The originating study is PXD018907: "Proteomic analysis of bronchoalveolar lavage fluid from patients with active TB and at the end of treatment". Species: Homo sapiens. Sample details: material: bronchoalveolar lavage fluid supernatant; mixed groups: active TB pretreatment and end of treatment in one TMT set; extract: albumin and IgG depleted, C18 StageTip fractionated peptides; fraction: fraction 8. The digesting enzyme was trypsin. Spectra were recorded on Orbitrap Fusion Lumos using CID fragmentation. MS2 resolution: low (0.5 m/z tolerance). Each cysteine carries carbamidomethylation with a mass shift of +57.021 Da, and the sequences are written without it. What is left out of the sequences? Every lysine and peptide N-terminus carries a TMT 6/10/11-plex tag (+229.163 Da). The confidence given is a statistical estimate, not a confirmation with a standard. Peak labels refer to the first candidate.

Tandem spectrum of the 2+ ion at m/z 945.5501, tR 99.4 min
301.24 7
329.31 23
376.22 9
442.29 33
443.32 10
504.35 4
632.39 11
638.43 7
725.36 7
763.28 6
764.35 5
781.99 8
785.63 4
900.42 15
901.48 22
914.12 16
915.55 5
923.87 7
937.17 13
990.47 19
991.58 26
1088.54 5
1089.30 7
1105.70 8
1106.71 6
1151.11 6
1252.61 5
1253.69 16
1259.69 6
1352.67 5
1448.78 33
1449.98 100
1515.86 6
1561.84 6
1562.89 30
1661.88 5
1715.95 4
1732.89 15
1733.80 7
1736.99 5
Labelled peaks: 376.22 (y1); 504.35 (y2); 632.39 (y3); 763.28 (y4); 990.47 (y6); 1105.70 (y7); 1252.61 (y8); 1448.78 (y10); 725.36 (y10(2+)); 1561.84 (y11); 329.31 (b1); 442.29 (b2); 638.43 (b4); 785.63 (b5); 900.42 (b6); 1088.54 (y7-17); 301.24 (a1); 443.32 (b2 isotope); 1106.71 (y7 isotope)
Putative peptide: VLPVFDNLMQQK
How sure: 0.99
Not ruled out: nothing close
Formula: C81[13C]8H146N18[15N]2O22S
Theoretical neutral mass: 1889.0850 Da
Cleavages seen: 9 of 11
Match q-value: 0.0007
From protein: Cathepsin D (CTSD, P07339)
Protein's organism: Homo sapiens
Peptide ends: one end was not made by the enzyme
Residues whose order the peaks leave open: P3-V4, N7-L8